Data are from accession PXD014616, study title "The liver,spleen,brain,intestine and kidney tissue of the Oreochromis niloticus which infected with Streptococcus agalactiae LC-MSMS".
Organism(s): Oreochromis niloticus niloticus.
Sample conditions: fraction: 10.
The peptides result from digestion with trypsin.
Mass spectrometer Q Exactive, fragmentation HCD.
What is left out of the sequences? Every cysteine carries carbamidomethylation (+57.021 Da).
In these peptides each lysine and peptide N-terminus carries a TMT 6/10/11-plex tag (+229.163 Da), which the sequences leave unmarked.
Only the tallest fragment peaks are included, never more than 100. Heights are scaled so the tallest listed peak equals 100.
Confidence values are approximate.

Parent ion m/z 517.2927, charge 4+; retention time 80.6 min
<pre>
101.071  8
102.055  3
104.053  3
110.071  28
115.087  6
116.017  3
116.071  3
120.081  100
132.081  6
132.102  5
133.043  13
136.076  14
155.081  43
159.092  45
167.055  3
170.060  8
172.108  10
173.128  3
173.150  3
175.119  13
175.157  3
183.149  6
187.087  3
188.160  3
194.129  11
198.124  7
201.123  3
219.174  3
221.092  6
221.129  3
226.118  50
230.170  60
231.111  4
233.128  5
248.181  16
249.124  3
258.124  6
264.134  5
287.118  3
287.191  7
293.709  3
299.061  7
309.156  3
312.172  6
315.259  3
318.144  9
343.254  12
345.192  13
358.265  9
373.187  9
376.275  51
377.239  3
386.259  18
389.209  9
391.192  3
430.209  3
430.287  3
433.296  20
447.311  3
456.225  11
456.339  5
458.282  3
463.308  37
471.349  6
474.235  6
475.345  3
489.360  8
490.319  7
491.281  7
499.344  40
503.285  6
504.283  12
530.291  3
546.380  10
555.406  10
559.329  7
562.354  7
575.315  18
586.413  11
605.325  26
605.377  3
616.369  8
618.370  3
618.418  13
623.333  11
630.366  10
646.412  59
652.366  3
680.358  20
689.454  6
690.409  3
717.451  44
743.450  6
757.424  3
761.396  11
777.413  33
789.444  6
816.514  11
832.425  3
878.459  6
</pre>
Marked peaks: 120.081 -> imm F, 133.043 -> imm C(cam), 155.081 -> internal PG, 221.129 -> internal FT-CO, 226.118 -> internal PGA, 230.170 -> tag ion, 231.111 -> internal FT-H2O, 249.124 -> internal FT, 287.191 -> b1, 312.172 -> y3(2+), 358.265 -> a2, 373.187 -> internal PGAF, 376.275 -> y1, 386.259 -> b2, 389.209 -> y5(2+), 463.308 -> y2, 471.349 -> a3, 474.235 -> internal PGAFT, 499.344 -> b3, 605.325 -> y3-H2O, 618.418 -> a4, 623.333 -> y3, 646.412 -> b4, 680.358 -> y4, 689.454 -> a5, 717.451 -> b5, 777.413 -> y5, 816.514 -> b6, 878.459 -> y6
Potential peptides:
1. GVLFAVPGAFTPGCSK [almost certain]
Modifications: only the fixed ones; Calculated monoisotopic mass: 2065.1436 Da; Precursor error: -0.9 ppm; Explained intensity: 58%; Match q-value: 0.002; Protein: Peroxiredoxin-5 (PRDX5, I3J024); Position in protein: 62-77; Observed mass: 2065.142 Da; Residues whose order the peaks leave open: P7-F10